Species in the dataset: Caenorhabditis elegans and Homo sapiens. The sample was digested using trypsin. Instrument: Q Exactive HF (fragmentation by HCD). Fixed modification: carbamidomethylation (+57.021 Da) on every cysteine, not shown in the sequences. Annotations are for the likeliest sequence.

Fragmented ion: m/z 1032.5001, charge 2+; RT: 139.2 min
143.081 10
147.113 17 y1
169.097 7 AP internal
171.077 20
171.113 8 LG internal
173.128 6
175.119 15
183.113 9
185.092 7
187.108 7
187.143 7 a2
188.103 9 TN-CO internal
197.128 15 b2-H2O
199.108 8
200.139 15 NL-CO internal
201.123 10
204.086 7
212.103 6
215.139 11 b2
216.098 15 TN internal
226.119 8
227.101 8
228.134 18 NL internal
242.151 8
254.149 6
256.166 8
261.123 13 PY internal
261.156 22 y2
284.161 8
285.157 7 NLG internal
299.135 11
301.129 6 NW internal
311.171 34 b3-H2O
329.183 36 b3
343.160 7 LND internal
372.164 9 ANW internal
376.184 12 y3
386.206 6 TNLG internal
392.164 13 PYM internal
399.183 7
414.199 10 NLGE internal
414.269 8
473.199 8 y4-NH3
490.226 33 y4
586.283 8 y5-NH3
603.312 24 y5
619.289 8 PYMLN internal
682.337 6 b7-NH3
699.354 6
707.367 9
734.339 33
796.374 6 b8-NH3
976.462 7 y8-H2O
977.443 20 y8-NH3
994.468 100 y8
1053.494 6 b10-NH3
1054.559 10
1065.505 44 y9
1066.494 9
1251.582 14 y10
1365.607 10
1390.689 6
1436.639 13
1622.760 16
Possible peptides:
#1 ITNLGEANWAPYMLNDNK (confidence 99%)
Mods: none | Theoretical neutral mass: 2062.9782 Da | Share of listed intensity explained: 67% | Taxon: Caenorhabditis elegans | Precursor neutral mass: 2062.986 Da | Order not fixed by the main ion series: I1-T2, L4-N8, P11-M13